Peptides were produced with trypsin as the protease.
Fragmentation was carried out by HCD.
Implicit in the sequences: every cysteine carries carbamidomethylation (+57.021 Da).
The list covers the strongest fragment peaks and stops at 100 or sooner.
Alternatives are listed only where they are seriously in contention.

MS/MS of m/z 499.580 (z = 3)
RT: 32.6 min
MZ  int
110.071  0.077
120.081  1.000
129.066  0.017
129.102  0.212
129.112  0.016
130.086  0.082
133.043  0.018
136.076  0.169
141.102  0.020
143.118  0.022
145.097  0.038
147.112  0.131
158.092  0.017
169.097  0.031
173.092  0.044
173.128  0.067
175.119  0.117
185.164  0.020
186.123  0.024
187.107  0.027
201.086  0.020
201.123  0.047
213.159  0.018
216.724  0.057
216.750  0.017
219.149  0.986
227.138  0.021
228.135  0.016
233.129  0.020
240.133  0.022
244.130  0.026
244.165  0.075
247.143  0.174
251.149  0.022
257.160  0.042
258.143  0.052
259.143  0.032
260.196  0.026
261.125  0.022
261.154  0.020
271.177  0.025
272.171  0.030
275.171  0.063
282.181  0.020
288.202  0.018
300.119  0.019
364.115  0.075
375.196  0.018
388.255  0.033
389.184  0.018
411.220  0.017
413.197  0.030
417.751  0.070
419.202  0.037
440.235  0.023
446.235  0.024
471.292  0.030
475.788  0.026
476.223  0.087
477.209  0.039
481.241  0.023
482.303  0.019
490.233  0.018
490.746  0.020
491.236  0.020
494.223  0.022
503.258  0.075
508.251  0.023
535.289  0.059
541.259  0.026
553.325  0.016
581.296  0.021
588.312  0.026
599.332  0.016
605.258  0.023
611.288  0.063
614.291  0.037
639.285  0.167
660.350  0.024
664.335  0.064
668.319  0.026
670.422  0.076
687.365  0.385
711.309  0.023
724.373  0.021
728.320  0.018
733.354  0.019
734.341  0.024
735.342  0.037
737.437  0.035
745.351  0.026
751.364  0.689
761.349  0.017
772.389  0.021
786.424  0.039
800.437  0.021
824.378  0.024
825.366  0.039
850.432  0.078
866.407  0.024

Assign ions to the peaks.
120.081 → Imm-F
129.102 → y1-H2O
129.112 → a1
130.086 → y1-NH3
136.076 → Imm-Y
147.112 → y1
244.130 → y2-NH3
261.154 → y2
375.196 → y3
419.202 → b3
446.235 → y4
476.223 → b4
503.258 → y5
611.288 → a5
614.291 → y6-NH3
639.285 → b5
728.320 → y7-NH3
735.342 → b6-NH3
745.351 → y7
866.407 → b7

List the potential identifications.
1) RFDGYLNQGANNK (prob. 0.99)

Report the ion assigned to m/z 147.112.
m/z 147.112 is identified as y1, representing the last residue (K), charge 1+.

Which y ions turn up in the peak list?
y1, y2, y3, y4, y5 and y7.

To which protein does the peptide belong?
Long-chain fatty acid transport protein 4 (Slc27a4, Q91VE0), residues 459 to 471.

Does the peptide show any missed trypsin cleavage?
The peptide has 1, after R1.